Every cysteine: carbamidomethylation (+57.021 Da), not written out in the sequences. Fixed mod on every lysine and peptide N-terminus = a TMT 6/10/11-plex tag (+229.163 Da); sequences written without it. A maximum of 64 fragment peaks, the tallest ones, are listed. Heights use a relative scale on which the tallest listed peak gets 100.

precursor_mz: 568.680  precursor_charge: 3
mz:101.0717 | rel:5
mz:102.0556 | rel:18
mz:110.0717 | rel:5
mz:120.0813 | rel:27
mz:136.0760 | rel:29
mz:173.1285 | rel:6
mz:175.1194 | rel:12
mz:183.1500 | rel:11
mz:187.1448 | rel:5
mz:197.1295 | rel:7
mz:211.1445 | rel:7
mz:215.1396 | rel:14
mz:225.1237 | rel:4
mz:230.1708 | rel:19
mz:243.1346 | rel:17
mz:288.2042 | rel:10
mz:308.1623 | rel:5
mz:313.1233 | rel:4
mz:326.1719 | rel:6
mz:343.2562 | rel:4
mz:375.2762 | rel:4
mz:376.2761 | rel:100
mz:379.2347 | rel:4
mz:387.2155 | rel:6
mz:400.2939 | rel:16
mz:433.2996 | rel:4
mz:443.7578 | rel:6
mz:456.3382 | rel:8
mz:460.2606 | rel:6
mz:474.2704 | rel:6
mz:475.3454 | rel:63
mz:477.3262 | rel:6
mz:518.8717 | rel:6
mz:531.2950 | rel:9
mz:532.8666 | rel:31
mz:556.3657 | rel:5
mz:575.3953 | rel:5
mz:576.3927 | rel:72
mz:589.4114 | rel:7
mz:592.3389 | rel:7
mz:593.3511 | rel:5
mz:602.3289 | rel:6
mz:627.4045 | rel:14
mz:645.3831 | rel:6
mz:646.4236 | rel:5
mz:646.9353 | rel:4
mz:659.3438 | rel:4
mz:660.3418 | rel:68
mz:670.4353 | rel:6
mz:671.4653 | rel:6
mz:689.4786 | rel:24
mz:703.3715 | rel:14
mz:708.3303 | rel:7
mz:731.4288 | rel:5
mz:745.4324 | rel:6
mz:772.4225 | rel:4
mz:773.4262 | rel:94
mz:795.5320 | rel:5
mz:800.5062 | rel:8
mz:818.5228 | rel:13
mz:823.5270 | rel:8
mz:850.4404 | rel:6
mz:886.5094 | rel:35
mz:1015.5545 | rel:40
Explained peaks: 102.06 E immonium; 187.14 int LT-CO; 197.13 int LT-H2O; 215.14 int LT; 225.12 int EL-H2O; 230.17 whole tag; 243.13 int EL; 376.28 y1; 460.26 b2; 475.35 y2; 531.30 b3; 576.39 y3; 660.34 b4; 671.47 y4-H2O; 689.48 y4; 745.43 a5; 773.43 b5; 800.51 y5-H2O; 818.52 y5; 886.51 b6; 1015.55 b7
Putative IDs: {"TEAELLELTVK": "firm, 99%"}
Chemical formula: C71[13C]8H136N14[15N]2O24
Calculated monoisotopic mass: 1703.0122 Da
Intensity explained: 64%
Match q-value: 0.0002
Order not shown by the fragments: T1-E2

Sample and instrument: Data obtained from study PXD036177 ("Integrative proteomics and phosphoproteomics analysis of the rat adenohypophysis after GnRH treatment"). The sample was sourced from Rattus norvegicus. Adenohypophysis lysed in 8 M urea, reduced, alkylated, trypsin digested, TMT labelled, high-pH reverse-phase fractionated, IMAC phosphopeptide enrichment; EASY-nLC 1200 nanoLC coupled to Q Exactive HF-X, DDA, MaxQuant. Conditions of this sample: material: adenohypophysis; multiplexed conditions: negative control and GnRH (gonadorelin) treated. Proteolysis was carried out with trypsin. Precursors were fragmented using HCD.